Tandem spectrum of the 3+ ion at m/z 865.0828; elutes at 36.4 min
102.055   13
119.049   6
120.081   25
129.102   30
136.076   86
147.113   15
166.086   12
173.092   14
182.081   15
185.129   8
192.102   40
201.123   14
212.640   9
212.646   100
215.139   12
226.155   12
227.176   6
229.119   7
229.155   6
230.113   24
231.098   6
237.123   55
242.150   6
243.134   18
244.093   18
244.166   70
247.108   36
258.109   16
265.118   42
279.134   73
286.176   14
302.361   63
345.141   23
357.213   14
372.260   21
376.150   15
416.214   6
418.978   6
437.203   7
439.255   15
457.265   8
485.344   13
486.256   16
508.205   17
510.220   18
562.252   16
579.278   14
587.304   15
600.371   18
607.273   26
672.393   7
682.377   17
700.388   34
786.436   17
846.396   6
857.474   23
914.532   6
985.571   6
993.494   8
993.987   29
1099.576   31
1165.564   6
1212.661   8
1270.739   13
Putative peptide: YTENVTDATEEQINQAAN[+0.9840]DLKPK 98%
Formula: C109H173N29O44; Theoretical neutral mass: 2592.2191 Da; Precursor error: +2.9 ppm; Share of listed intensity explained: 48%; Protein match: Cytochrome bd-I ubiquinol oxidase subunit CydA (JBJ86_12405, A0AAN5PJI9)
Annotated peaks:
102.055   13 = immonium E
119.049   6 = unassigned
120.081   25 = unassigned
129.102   30 = y1-H2O+
136.076   86 = immonium Y
147.113   15 = y1+
166.086   12 = unassigned
173.092   14 = unassigned
182.081   15 = unassigned
185.129   8 = unassigned
192.102   40 = unassigned
201.123   14 = unassigned
212.640   9 = unassigned
212.646   100 = unassigned
215.139   12 = unassigned
226.155   12 = y2-H2O+
227.176   6 = unassigned
229.119   7 = unassigned
229.155   6 = unassigned
230.113   24 = unassigned
231.098   6 = unassigned
237.123   55 = a2+
242.150   6 = unassigned
243.134   18 = unassigned
244.093   18 = unassigned
244.166   70 = y2+
247.108   36 = b2-H2O+
258.109   16 = internal-AAN[+0.9840]
265.118   42 = b2+
279.134   73 = unassigned
286.176   14 = unassigned
302.361   63 = unassigned
345.141   23 = internal-TEN
357.213   14 = internal-DLK
372.260   21 = y3+
376.150   15 = b3-H2O+
416.214   6 = unassigned
418.978   6 = unassigned
437.203   7 = unassigned
439.255   15 = unassigned
457.265   8 = unassigned
485.344   13 = y4+
486.256   16 = unassigned
508.205   17 = b4+
510.220   18 = unassigned
562.252   16 = unassigned
579.278   14 = a5+
587.304   15 = unassigned
600.371   18 = y5+
607.273   26 = b5+
672.393   7 = unassigned
682.377   17 = unassigned
700.388   34 = unassigned
786.436   17 = y7+
846.396   6 = unassigned
857.474   23 = y8+
914.532   6 = unassigned
985.571   6 = unassigned
993.494   8 = unassigned
993.987   29 = y18++
1099.576   31 = y10+
1165.564   6 = unassigned
1212.661   8 = y11+
1270.739   13 = unassigned

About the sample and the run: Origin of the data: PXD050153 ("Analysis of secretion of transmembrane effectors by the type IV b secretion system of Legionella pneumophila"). Origin (species): Legionella pneumophila. Enzyme: trypsin. Mass spectrometer: Q Exactive. Fragmentation method: HCD.